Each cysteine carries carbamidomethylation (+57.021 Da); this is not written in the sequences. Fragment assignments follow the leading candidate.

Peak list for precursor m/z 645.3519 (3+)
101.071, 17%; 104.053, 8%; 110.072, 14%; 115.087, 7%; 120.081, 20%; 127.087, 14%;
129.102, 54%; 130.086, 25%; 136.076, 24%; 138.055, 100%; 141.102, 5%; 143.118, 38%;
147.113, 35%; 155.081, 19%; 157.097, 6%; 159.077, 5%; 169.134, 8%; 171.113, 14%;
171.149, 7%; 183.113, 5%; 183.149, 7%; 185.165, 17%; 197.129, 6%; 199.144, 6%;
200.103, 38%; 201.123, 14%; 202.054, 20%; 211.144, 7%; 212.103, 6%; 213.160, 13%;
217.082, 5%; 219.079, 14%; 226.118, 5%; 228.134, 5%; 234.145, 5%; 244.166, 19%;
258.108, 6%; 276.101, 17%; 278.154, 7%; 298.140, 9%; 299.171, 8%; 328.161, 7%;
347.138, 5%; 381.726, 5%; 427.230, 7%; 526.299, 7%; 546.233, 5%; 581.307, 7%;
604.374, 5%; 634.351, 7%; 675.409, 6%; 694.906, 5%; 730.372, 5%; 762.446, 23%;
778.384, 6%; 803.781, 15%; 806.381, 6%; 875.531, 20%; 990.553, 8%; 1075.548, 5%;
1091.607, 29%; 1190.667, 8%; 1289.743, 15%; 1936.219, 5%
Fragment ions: 147.113: y(1); 604.374: y(5); 675.409: y(6); 762.446: y(7); 381.726: y(7) 2+; 875.531: y(8); 990.553: y(9); 1091.607: y(10); 1190.667: y(11); 1289.743: y(12); 694.906: y(13) 2+; 219.079: b(2); 276.101: b(3); 347.138: b(4); 546.233: b(6); 129.102: y(1)-H2O; 130.086: y(1)-NH3; 155.081: b(2)-CH4SO; 212.103: b(3)-CH4SO; 581.307: b(7)-CH4SO; 200.103: int(GAA); 299.171: int(AQV); 328.161: int(GAAQ); 101.071: imm(Q); 104.053: imm(M)
Proposed sequence: AM(+15.99)GAAQVVVTDLSASRLTK (near certain, 99%)
Calculated monoisotopic mass: 1933.0303 Da; Mass error: +1.9 ppm; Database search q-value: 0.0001; Source protein: Sorbitol dehydrogenase (Sord, Q64442); Measured neutral mass: 1933.034 Da; Residues the ladder does not order: A1-M2, A5-Q6, S15-T18

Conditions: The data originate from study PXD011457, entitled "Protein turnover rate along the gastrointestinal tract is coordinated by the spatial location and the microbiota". The sample was taken from Mus musculus. Recorded for this sample: fraction: SAX fraction pH 11. The peptides come from proteins digested with trypsin. Ions fragmented via HCD.